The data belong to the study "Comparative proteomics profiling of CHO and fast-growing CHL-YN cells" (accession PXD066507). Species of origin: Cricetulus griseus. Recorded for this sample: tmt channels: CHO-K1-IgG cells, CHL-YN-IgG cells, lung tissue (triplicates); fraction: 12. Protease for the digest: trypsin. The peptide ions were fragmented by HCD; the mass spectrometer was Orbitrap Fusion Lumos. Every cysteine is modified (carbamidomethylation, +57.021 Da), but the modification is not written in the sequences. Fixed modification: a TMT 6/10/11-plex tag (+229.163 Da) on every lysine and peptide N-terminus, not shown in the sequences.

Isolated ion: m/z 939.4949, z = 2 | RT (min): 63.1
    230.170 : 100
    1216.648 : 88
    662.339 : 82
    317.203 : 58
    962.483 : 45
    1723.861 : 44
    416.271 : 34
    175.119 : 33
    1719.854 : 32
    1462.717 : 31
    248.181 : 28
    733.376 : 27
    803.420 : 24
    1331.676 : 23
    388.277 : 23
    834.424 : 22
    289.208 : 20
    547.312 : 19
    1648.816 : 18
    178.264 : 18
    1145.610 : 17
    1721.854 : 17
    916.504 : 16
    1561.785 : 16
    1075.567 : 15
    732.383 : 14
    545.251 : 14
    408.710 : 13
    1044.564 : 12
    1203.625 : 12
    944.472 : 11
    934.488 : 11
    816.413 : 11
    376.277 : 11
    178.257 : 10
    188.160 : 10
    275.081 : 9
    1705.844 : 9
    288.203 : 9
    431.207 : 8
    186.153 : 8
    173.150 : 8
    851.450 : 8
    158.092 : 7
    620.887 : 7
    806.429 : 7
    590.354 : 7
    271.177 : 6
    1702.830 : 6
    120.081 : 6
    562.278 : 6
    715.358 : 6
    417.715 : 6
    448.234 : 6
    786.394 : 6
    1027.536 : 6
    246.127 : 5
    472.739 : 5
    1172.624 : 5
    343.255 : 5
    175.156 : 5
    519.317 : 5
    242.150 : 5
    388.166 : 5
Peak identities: 175.119 y1, 288.203 y2, 448.234 y3, 562.278 y4, 732.383 y6, 803.420 y7, 916.504 y8, 1044.564 y9, 1145.610 y10, 1216.648 y11, 1331.676 y12, 1462.717 y13, 1561.785 y14, 317.203 b1, 416.271 b2, 547.312 b3, 662.339 b4, 733.376 b5, 834.424 b6, 962.483 b7, 1075.567 b8, 1203.625 b10, 158.092 y1-NH3, 271.177 y2-NH3, 431.207 y3-NH3, 545.251 y4-NH3, 786.394 y7-NH3, 1027.536 y9-NH3, 816.413 b6-H2O, 944.472 b7-H2O, 289.208 a1, 388.277 a2, 519.317 a3, 806.429 a6, 934.488 a7, 242.150 int QI, 275.081 int NC, 388.166 int LNC, 230.170 whole tag
Peptide call: SVMDATQIAGLNCLR (99%)
Precursor error: +2.7 ppm | Matched intensity: 74% | Cleavages seen: 14 of 14 | Order not fixed by the main ion series: none